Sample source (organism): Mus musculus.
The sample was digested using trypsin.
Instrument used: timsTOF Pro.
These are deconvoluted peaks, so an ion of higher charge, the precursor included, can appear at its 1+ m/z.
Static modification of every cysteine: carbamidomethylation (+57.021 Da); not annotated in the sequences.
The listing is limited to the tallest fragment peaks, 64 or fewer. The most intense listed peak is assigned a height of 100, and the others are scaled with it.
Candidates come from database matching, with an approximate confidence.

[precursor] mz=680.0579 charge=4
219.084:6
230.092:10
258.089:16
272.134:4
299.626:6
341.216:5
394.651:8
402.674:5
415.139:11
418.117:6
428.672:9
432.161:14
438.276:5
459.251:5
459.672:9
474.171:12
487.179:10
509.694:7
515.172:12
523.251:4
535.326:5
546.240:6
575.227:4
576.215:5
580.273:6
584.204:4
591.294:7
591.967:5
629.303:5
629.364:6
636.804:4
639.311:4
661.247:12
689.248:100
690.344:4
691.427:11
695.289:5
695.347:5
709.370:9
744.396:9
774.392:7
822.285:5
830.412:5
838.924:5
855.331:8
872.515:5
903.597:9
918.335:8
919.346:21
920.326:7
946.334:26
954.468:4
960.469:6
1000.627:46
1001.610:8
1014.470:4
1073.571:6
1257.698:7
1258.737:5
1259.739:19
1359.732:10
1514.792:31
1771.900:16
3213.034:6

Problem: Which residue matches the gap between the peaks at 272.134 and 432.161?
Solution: The distance between the peaks is 160.027, which fits the residue mass of cysteine (C) with carbamidomethylation, 160.031.

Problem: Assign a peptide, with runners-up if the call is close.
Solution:
#1 DRCPCPCPCPCPCPVIRPPPPK (almost certain, 99%)

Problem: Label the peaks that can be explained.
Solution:
341.216 y3
438.276 y4
535.326 y5
691.427 y6
1000.627 y9
1257.698 y11
629.364 y11++
709.370 y12++
1514.792 y13
1771.900 y15
591.294 y15+++
272.134 b2
432.161 b3
689.248 b5
946.334 b7
415.139 b3-NH3
918.335 a7
258.089 internal CP
418.117 internal CPC
515.172 internal CPCP

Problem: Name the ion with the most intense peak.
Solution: The ion b5 gives the peak at m/z 689.248; it corresponds to the first 5 residues (DRCPC), charge 1+.